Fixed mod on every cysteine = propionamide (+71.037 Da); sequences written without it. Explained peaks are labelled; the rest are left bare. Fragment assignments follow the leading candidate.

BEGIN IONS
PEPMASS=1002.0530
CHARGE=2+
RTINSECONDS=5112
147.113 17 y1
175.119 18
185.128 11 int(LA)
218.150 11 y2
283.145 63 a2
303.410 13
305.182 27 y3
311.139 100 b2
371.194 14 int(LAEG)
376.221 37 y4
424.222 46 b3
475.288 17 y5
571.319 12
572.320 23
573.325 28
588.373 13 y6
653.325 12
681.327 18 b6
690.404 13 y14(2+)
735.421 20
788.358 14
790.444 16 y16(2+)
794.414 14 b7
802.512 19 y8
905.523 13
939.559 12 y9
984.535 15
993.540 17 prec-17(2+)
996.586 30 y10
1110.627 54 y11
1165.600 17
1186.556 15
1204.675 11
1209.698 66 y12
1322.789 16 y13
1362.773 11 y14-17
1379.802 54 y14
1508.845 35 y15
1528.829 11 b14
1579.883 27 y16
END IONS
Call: YFLAEGIVNGHTLLVASAK - 0.99
PTMs: none | Elemental formula: C93H147N23O26 | Monoisotopic mass: 2002.0888 Da | Mass error: +1.3 ppm | Bonds covered: 16 of 18 | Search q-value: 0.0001 | Residues the ladder does not order: Y1-F2, T12-L13

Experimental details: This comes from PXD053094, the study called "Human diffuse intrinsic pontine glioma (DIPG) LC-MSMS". The specimen is from Homo sapiens. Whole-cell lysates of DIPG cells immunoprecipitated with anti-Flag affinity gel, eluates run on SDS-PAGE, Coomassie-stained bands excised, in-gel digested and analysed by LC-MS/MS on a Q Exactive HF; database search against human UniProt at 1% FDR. Sample conditions: material: anti-Flag immunoprecipitate from whole-cell lysate; extract: Flag affinity pull-down, SDS-PAGE gel bands. The digestion used trypsin. Acquisition: HCD on Q Exactive HF.